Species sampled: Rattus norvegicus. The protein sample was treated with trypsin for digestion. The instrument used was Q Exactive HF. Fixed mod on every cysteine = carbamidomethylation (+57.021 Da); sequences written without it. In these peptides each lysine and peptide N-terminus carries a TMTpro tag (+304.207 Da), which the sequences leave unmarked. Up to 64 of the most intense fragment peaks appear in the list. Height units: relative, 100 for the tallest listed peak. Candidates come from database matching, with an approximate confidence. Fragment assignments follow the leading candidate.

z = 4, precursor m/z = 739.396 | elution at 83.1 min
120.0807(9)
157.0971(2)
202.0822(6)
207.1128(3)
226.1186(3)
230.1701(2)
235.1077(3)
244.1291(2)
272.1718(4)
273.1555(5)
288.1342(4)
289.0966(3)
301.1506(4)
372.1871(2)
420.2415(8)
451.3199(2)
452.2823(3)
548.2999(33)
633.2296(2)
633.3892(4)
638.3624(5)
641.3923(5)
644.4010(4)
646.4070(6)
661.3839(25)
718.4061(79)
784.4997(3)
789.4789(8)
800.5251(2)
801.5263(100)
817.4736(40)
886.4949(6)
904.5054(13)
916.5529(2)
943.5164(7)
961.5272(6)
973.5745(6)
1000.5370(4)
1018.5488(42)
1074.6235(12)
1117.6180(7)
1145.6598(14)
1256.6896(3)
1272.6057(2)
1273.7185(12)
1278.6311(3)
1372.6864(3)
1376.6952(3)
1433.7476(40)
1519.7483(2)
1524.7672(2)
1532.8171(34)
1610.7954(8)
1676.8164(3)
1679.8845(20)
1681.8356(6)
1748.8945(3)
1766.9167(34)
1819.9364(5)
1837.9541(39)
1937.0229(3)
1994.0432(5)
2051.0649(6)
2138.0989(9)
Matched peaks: 272.17 -> y2; 801.53 -> y4; 916.55 -> y5; 973.57 -> y6; 1074.62 -> y7; 1145.66 -> y8; 1273.72 -> y9; 1433.75 -> y10; 1532.82 -> y11; 1679.88 -> y12; 1766.92 -> y13; 1837.95 -> y14; 1937.02 -> y15; 1994.04 -> y16; 2051.06 -> y17; 2138.10 -> y18; 420.24 -> b1; 548.30 -> b2; 661.38 -> b3; 718.41 -> b4; 817.47 -> b5; 904.51 -> b6; 961.53 -> b7; 1018.55 -> b8; 1117.62 -> b9; 784.50 -> y4-NH3; 1256.69 -> y9-NH3; 1748.89 -> y13-H2O; 1819.94 -> y14-H2O; 886.49 -> b6-H2O; 943.52 -> b7-H2O; 1000.54 -> b8-H2O; 633.39 -> a3; 789.48 -> a5; 157.10 -> internal-GV; 202.08 -> internal-SGG; 207.11 -> internal-SF-CO; 226.12 -> internal-GVS-H2O; 235.11 -> internal-SF; 244.13 -> internal-GVS; 289.10 -> internal-CQ; 301.15 -> internal-QAT; 120.08 -> Imm-F
Best hit: DQIGVSGGVASFVCQATGDPKPR [high, 99%]
Calculated monoisotopic mass: 2953.5577 Da | Matched intensity: 90% | Cleavages seen: 20 of 22 | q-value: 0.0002 | Measured neutral mass: 2953.555 Da